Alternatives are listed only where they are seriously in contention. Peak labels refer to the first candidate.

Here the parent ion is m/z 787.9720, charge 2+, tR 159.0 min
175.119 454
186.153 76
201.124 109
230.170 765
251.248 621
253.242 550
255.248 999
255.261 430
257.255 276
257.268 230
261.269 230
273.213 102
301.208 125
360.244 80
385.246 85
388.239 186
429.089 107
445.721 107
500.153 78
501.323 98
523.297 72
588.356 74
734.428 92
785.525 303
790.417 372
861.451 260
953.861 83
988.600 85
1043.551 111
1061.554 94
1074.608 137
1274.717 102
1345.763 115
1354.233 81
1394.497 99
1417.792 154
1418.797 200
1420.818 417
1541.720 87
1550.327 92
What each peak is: 175.119: y(1)+, 785.525: y(7)+, 1074.608: y(10)+, 301.208: b(1)+, 388.239: b(2)+, 501.323: b(3)+, 588.356: b(4)+, 790.417: b(6)+, 861.451: b(7)+, 1043.551: b(9)-H2O+, 273.213: a(1)+, 360.244: a(2)+, 385.246: internal ALSL, 230.170: whole tag
Suggested sequence: [+229.1629]-ASISSDALSLLIR 0.99
Precursor error: +3.3 ppm | Organism: Cyprinodon variegatus | Measured neutral mass: 1573.929 Da

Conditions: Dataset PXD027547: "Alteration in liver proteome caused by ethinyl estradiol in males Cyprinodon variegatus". Species: Cyprinodon variegatus. Sample conditions: run type: fraction series; material: liver; sex: male; TMT mix: 5 ethinyl estradiol 100 ng/L pools and 5 solvent control (DMSO) pools; time: 7 days exposure. Protein digestion was performed with trypsin. Mass spectrometer used: LTQ Orbitrap Elite.